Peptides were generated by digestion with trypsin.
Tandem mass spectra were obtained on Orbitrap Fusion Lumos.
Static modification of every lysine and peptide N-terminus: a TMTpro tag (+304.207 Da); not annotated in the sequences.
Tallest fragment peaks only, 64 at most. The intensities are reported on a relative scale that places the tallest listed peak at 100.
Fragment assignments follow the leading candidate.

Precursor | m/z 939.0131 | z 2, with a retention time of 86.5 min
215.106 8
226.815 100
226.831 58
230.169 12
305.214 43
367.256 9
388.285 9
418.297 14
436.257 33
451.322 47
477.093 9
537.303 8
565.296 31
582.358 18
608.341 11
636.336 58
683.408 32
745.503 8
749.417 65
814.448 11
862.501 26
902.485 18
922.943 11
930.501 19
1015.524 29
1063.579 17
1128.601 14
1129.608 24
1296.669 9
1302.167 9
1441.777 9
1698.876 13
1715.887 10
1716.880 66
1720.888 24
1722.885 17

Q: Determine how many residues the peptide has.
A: 11 residues long.

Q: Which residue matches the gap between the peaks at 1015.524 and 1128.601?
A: Observed 113.077, residue mass 113.084, matched to leucine or isoleucine (L/I).

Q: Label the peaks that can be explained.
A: 305.21 -> cleaved tag, 436.26 -> b(1), 451.32 -> y(1), 537.30 -> a(2), 565.30 -> b(2), 582.36 -> y(2), 608.34 -> a(3), 636.34 -> b(3), 683.41 -> y(3), 749.42 -> b(4), 814.45 -> y(4), 862.50 -> b(5), 930.50 -> p-NH3(2+), 1015.52 -> y(6), 1063.58 -> b(7), 1128.60 -> y(7), 1441.78 -> y(10)

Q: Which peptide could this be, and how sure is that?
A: MEAIINSMTMK - almost certain